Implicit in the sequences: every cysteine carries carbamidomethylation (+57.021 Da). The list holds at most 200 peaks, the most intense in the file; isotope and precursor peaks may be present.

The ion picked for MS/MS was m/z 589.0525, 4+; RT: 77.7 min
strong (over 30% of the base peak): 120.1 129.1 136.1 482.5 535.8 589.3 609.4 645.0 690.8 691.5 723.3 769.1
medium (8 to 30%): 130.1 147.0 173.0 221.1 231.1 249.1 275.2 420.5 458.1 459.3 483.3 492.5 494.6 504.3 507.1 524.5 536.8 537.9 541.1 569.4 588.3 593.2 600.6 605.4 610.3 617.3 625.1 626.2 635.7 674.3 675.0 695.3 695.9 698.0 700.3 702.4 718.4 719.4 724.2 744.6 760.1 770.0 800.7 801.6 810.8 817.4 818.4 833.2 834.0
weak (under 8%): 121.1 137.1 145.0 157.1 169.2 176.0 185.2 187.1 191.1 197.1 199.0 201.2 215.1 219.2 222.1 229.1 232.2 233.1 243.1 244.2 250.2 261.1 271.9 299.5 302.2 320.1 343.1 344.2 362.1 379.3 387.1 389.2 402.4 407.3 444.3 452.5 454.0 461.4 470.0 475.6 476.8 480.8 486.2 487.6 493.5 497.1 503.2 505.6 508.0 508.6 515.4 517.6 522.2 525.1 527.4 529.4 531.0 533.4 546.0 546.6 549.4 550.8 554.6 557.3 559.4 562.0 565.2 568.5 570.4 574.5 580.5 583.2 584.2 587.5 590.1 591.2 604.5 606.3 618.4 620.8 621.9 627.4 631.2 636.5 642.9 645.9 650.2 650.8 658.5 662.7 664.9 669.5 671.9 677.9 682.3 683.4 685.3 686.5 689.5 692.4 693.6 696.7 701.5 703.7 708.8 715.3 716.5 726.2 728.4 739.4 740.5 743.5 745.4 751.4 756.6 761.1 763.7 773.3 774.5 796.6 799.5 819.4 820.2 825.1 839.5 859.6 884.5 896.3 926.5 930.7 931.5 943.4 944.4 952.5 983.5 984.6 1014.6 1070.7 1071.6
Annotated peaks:
ion	m/z
y1	147.0
y2	275.2
y4	459.3
y6	702.4
y7	839.5
y7 2+	420.5
y8	926.5
y9 2+	492.5
y10 2+	535.8
y11 2+	609.4
y12 2+	645.0
y13 2+	695.3
y14 2+	769.1
b2	199.0
b3	362.1
b6	605.4
b7	718.4
b8	817.4
y1-H2O	129.1
b7-H2O	700.3
F immonium	120.1
Y immonium	136.1
b6 13C	606.3
b7 13C	719.4
Ranking:
1. TPYAGDLVFTAFSGSHQDAIKK - 0.99
Modifications: none | Formula: C107H161N27O33 | Mass error: +2.5 ppm | Matched intensity: 29% | Backbone bonds with an ion: 16 of 21 | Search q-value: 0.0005 | Order not shown by the fragments: T1-P2, A4-D6, Q17-D18, A19-I20

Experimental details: Species in the dataset: Rhizobium sp. Leaf68 and Sphingomonas sp. Leaf257. The proteins had been digested by trypsin. Instrument: Orbitrap Fusion; fragmentation: HCD. Expect fragment mass errors of up to 0.5 m/z.